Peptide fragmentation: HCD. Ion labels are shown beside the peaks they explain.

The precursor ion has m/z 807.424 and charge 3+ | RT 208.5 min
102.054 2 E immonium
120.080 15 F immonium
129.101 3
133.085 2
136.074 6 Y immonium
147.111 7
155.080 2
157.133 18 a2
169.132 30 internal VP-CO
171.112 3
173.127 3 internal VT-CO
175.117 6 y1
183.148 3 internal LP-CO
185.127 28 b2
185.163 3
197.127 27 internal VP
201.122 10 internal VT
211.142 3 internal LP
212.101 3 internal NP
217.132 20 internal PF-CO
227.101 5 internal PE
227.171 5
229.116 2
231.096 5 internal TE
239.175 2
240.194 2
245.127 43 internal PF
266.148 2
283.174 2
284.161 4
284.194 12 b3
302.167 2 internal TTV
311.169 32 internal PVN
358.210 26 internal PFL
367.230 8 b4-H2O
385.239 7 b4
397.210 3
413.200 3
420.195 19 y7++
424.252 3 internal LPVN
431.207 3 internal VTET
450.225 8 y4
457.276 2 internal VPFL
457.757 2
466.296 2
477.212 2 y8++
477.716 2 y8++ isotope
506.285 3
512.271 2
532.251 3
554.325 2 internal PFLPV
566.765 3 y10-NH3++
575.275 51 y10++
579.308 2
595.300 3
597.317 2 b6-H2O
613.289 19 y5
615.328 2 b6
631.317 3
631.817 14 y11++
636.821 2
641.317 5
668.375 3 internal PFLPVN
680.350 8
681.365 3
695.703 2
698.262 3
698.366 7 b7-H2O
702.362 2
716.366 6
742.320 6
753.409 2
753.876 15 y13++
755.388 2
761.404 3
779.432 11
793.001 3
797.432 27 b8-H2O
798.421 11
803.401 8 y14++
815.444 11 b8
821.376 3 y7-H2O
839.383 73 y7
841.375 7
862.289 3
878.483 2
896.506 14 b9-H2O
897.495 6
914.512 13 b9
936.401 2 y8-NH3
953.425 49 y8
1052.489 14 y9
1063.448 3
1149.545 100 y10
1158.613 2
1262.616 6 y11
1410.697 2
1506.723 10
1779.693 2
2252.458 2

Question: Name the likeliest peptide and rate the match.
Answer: ALVTETTVVPFLPVNPEYSSTR
Confidence in the match: almost certain, 99%
Alternatives: -

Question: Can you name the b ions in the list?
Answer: b2, b3, b4, b6, b8 and b9.

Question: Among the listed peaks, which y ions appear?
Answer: y1, y4, y5, y7, y8, y9, y10, y11, y13 and y14.